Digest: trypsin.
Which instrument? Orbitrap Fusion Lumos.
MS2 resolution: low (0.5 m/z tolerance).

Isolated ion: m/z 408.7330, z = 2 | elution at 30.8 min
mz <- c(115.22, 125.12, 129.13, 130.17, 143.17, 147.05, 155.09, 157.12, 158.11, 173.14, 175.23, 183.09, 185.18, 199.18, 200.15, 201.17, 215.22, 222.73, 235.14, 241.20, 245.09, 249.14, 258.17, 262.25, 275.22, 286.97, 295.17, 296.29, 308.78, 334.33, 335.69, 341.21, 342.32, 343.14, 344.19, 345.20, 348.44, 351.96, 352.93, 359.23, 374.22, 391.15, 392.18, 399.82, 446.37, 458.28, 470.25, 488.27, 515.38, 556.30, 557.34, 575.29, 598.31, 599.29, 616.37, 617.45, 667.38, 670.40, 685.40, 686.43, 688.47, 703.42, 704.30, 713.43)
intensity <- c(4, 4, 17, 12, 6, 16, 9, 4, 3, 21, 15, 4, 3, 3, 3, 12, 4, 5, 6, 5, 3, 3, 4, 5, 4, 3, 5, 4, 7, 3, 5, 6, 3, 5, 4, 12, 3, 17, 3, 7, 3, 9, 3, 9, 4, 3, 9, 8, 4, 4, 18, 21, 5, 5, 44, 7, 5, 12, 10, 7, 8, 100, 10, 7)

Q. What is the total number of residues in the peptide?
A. It has 7 residues.

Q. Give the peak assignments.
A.
| m/z | ion |
|---|---|
| 147.05 | y1 +K |
| 262.25 | y2 +D |
| 359.23 | y3 +P |
| 515.38 | y4 +R |
| 616.37 | y5 +T |
| 703.42 | y6 +S |
| 201.17 | b2 +LS |
| 458.28 | b4 +TR |
| 670.40 | b6 +PD |
| 129.13 | y1-H2O |
| 341.21 | y3-H2O |
| 685.40 | y6-H2O |
| 183.09 | b2-H2O |
| 173.14 | a2 |
| 399.82 | parent-H2O++ |
| 617.45 | y5 isotope |
| 704.30 | y6 isotope |

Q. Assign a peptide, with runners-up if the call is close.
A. LSTRPDK
Assignment confidence: very strong, 99%
Other possibilities: nothing close

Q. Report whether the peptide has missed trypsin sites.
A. Zero missed sites.

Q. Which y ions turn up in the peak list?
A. y1, y2, y3, y4, y5 and y6.